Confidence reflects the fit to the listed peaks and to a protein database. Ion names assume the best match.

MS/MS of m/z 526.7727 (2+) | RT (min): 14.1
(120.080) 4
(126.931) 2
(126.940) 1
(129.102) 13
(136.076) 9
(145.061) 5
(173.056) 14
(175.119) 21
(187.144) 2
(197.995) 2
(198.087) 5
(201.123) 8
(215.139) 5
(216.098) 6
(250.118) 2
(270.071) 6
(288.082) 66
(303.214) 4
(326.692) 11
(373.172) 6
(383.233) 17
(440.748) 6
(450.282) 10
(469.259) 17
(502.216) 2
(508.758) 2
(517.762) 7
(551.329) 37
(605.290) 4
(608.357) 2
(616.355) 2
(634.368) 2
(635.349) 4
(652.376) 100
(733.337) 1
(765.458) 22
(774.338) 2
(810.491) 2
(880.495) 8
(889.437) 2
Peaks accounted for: 120.080 = imm. F; 145.061 = a2; 173.056 = b2; 175.119 = y1; 187.144 = IT-CO internal; 215.139 = IT internal; 270.071 = b3-H2O; 288.082 = b3; 303.214 = y2; 326.692 = y5++; 383.233 = y6++; 440.748 = y7++; 450.282 = y3; 469.259 = y8++; 502.216 = b5; 517.762 = p-H2O++; 551.329 = y4; 634.368 = y5-H2O; 635.349 = y5-NH3; 652.376 = y5; 765.458 = y6; 880.495 = y7
What it could be: {"DGDITTFKR": "99%"}
PTMs: none; Calculated mass: 1051.5298 Da; Error: +1.0 ppm; Cleavages seen: 8 of 8; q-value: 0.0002; Order taken from the database: none

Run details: Cleaved with trypsin. For these spectra the fragmentation method was HCD.